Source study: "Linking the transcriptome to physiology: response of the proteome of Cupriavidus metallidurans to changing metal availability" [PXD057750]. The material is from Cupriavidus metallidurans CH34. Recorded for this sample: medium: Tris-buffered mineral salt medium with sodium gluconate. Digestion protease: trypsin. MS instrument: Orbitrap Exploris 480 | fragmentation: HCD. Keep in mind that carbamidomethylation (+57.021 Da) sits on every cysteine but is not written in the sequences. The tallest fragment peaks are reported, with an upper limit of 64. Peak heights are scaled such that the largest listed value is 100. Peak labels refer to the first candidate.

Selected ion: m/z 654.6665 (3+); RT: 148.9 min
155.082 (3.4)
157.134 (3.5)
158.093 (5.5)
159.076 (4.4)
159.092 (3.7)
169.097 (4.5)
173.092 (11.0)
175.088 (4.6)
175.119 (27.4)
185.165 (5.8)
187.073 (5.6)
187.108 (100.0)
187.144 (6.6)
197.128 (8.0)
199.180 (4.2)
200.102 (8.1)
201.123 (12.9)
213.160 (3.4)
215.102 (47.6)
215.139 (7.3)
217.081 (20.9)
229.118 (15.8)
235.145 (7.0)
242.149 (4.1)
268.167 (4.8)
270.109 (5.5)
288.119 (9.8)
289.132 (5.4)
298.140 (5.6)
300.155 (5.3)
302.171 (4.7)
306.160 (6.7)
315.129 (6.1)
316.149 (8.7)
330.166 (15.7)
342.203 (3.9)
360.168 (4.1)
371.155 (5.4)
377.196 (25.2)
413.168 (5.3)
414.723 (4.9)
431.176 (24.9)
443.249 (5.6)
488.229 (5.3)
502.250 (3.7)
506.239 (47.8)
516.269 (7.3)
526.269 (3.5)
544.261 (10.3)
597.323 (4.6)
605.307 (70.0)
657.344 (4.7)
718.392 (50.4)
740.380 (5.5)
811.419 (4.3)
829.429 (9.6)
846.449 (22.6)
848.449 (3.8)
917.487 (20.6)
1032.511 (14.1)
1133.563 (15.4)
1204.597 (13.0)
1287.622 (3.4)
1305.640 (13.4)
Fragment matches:
* 175.119 = y1+ +R
* 306.160 = y2+ +M
* 377.196 = y3+ +A
* 506.239 = y4+ +E
* 605.307 = y5+ +V
* 718.392 = y6+ +L
* 846.449 = y7+ +Q
* 917.487 = y8+ +A
* 1032.511 = y9+ +D
* 1133.563 = y10+ +T
* 1204.597 = y11+ +A
* 1305.640 = y12+ +T
* 215.102 = b2+ +DV
* 316.149 = b3+ +T
* 431.176 = b4+ +D
* 544.261 = b5+ +I
* 657.344 = b6+ +L
* 829.429 = b8+ +TA
* 158.093 = y1-NH3+
* 289.132 = y2-NH3+
* 360.168 = y3-NH3+
* 488.229 = y4-H2O+
* 414.723 = y7-H2O++
* 298.140 = b3-H2O+
* 413.168 = b4-H2O+
* 740.380 = b7-H2O+
* 811.419 = b8-H2O+
* 187.108 = a2+
* 516.269 = a5+
* 155.082 = int. TA-H2O
* 159.076 = int. DA-CO
* 173.092 = int. TA
* 185.165 = int. LV-CO
* 187.073 = int. DA
* 187.144 = int. LT-CO
* 197.128 = int. LT-H2O
* 200.102 = int. AQ
* 201.123 = int. VT
* 213.160 = int. LV
* 215.139 = int. LT
* 217.081 = int. TD
* 229.118 = int. DI
* 242.149 = int. QL
* 270.109 = int. ATD-H2O
* 288.119 = int. ATD
* 300.155 = int. VEA
* 315.129 = int. DAQ
* 330.166 = int. TDI
* 342.203 = int. DIL
* 443.249 = int. TDIL
Top hit: DVTDILTATDAQLVEAMR
Match probability: 99%
Mods: none
Molecular formula: C82H140N22O31S
Mass error: +0.1 ppm
Explained intensity: 92%
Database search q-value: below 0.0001
Protein's organism: Cupriavidus metallidurans
Measured neutral mass: 1960.978 Da
Order taken from the database: D1-V2